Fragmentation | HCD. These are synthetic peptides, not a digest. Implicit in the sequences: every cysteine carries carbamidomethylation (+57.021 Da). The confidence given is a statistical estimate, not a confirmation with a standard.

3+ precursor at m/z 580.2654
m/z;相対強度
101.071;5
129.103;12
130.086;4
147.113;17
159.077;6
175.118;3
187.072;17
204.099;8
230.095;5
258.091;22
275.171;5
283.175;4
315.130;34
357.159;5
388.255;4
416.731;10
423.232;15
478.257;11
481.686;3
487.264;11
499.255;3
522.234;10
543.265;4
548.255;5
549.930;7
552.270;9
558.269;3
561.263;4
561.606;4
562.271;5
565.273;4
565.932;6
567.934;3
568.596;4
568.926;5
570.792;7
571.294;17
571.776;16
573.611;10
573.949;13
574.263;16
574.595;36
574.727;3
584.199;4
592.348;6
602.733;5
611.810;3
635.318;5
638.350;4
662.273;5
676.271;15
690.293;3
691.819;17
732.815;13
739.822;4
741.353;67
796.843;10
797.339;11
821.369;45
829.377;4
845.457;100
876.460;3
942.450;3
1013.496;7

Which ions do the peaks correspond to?
147.113  y1 +K
275.171  y2 +Q
388.255  y3 +L
592.348  y5 +GF
611.810  y10^2
691.819  y11^2 +C
741.353  y12^2 +V
821.369  y13^2 +C
258.091  b2 +PC
357.159  b3 +V
481.686  b7^2
602.733  b10^2 +GQG
676.271  b11^2 +F
732.815  b12^2 +L
796.843  b13^2 +Q
129.103  y1-H2O
130.086  y1-NH3
230.095  a2
574.263  precursor-H2O^3
574.595  precursor-NH3^3
101.071  Q immonium
797.339  b13^2 13C

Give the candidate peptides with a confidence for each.
PCVCRECGQGFLQK - 0.99

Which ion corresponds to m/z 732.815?
m/z 732.815 represents b12^2, namely the first 12 residues (PCVCRECGQGFL), charge 2+.

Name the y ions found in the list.
y1, y2, y3, y5, y10, y11, y12 and y13.